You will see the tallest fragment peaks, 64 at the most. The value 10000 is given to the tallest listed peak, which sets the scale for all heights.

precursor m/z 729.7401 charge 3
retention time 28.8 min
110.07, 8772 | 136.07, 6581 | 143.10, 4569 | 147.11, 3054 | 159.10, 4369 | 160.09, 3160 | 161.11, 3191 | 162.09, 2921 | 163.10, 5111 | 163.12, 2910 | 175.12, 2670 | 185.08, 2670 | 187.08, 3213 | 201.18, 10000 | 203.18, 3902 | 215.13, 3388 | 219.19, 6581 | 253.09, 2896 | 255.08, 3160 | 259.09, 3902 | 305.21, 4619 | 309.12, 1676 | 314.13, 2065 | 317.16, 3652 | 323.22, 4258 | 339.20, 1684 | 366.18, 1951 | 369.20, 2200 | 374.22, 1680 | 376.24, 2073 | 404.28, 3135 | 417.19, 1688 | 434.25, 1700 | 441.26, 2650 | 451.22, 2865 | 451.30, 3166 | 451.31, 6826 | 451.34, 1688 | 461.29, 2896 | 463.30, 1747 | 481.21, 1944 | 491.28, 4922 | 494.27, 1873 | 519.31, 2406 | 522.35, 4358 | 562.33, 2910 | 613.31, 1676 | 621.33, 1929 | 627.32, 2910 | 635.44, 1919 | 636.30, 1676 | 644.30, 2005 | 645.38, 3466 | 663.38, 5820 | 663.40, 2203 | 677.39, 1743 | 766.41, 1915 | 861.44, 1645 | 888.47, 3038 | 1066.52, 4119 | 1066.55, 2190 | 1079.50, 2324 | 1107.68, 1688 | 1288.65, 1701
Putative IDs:
1. (itraq8)-WATPQLHDIDALAK(itraq8)	0.90
Theoretical neutral mass: 2186.2309 Da | Error: -14.8 ppm | Matched intensity: 21% | Neutral mass: 2186.198 Da | Order not fixed by the main ion series: P4-A11
Identified fragments: [(110.07, "immonium H"), (451.31, "y1"), (663.38, "b3"), (491.28, "b1"), (305.21, "tag ion"), (522.35, "y2"), (562.33, "b2"), (635.44, "y3"), (463.30, "a1")]

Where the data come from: Origin (species): Arachis hypogaea. Proteomic identification and quantitation of peanut shells under different treatment conditions. Samples were iTRAQ-labelled, pooled into two multiplexed sets, and each set was separated into high-pH reversed-phase fractions analysed by LC-MS/MS. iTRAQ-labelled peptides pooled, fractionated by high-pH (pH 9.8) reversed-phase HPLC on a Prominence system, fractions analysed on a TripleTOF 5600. Sample details: run type: fraction series; material: shell; extract: high-pH reversed-phase peptide fraction; itraq channels: mixed treatment conditions. Digested with trypsin. The peptides were measured on TripleTOF 5600.